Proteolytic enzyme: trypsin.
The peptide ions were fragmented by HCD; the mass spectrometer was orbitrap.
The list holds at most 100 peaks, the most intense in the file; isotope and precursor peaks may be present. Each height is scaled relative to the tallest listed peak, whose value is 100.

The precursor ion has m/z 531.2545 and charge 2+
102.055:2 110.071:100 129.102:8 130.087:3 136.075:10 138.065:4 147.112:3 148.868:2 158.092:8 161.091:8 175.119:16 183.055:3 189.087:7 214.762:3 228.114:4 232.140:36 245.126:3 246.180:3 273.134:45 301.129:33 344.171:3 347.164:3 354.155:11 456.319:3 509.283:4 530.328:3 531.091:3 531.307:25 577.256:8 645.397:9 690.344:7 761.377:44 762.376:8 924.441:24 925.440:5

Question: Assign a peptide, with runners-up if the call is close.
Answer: HYALTEDGR (99%)

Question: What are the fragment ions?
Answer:
| m/z | ion |
|---|---|
| 175.12 | y_1+ |
| 232.14 | y_2+ |
| 347.16 | y_3+ |
| 577.26 | y_5+ |
| 690.34 | y_6+ |
| 761.38 | y_7+ |
| 924.44 | y_8+ |
| 301.13 | b_2+ |
| 158.09 | y_1-NH3+ |
| 354.16 | b_3-H2O+ |
| 273.13 | a_2+ |
| 344.17 | a_3+ |
| 102.06 | imm(E) |
| 110.07 | imm(H) |
| 136.08 | imm(Y) |
| 762.38 | y_7+ isotope |
| 925.44 | y_8+ isotope |

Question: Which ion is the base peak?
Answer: For m/z 110.071, the assignment is imm(H): the immonium ion of histidine.

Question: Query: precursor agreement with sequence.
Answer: Using the theoretical m/z of 531.2542, one obtains an error of +0.6 ppm.

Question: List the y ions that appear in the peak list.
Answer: y1, y2, y3, y5, y6, y7 and y8.

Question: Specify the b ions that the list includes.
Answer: b2.